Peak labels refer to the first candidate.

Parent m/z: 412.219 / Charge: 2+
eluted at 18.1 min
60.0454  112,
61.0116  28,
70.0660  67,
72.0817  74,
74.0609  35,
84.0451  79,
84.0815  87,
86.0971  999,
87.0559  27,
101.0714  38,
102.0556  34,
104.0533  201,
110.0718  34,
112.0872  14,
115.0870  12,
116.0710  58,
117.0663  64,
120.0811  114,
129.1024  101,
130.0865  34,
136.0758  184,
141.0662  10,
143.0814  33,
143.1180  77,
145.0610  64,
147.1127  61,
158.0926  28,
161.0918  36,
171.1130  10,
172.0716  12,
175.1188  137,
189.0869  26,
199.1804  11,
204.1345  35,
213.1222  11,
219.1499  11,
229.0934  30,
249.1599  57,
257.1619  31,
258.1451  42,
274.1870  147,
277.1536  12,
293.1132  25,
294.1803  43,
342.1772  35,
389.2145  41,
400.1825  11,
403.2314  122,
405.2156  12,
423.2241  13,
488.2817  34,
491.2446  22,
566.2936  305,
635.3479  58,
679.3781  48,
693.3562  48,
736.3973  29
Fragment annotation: 175.1188 (y1); 274.1870 (y2); 403.2314 (y3); 566.2936 (y4); 679.3781 (y5); 736.3973 (y6); 145.0610 (b2); 258.1451 (b3); 158.0926 (y1-NH3); 257.1619 (y2-NH3); 60.0454 (a1); 117.0663 (a2); 143.1180 (int(GL-CO)); 171.1130 (int(GL)); 249.1599 (int(LY-CO)); 277.1536 (int(LY)); 293.1132 (int(YE)); 72.0817 (imm V); 84.0451 (imm E-H2O); 86.0971 (imm L/I); 102.0556 (imm E); 112.0872 (imm R-NH3); 136.0758 (imm Y)
Sequence: SGLYEVR
Confidence: 0.99
Chemical formula: C36H58N10O12; Theoretical neutral mass: 822.4236 Da; Matched intensity: 65%; Protein match: Tetratricopeptide repeat protein (MXAN_6891, Q1CX67); Residues: 279-285; Protein's organism: Myxococcus xanthus; Observed mass: 822.423 Da; Residues whose order the peaks leave open: none

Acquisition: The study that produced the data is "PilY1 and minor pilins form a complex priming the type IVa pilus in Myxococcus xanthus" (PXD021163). The material is from Myxococcus xanthus DK 1622. Sample conditions: strain: DK1622 derivative. The peptides come from proteins digested with trypsin. Instrument for these spectra: Q Exactive.